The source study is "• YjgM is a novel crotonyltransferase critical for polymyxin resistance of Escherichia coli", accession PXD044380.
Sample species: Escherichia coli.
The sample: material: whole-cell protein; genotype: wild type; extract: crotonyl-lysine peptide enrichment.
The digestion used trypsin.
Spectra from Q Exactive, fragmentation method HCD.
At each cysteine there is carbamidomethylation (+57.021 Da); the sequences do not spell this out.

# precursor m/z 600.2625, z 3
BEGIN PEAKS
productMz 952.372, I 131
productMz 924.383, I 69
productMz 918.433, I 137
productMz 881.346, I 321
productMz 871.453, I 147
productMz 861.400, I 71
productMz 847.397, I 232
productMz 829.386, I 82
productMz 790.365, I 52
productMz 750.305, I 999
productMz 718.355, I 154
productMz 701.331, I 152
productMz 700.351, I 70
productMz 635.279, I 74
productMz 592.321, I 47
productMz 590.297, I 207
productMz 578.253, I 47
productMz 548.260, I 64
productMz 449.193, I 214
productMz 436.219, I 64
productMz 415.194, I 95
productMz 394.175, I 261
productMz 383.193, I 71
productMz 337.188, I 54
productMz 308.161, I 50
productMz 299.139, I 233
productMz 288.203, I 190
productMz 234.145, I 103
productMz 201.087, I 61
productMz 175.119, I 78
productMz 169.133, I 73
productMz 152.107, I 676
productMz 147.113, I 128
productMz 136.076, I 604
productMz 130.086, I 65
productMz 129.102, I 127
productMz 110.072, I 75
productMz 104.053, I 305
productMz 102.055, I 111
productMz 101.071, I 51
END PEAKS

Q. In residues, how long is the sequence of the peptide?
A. It has 14 residues.

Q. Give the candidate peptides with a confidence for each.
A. {"REEYGDMAEQK(cr)CSK": "99%"}

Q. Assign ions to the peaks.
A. y1 +K 147.113, y2 +S 234.145, y3 +C 394.175, y4 +K(cr) 590.297, y5 +Q 718.355, y6 +E 847.397, y7 +A 918.433, b3 +REE 415.194, b4 +Y 578.253, b5 +G 635.279, b6 +D 750.305, b7 +M 881.346, y1-H2O 129.102, y1-NH3 130.086, y5-H2O 700.351, y5-NH3 701.331, y6-H2O 829.386, internal AE 201.087, Q immonium 101.071, E immonium 102.055, M immonium 104.053, Y immonium 136.076

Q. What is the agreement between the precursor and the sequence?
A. From the calculated m/z, 600.2627, an error of -0.3 ppm follows.

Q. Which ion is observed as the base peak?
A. The signal at m/z 750.305 corresponds to b6, namely the first 6 residues (REEYGD), charge 1+.

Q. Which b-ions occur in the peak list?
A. b3, b4, b5, b6 and b7.

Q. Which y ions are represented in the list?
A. y1, y2, y3, y4, y5, y6 and y7.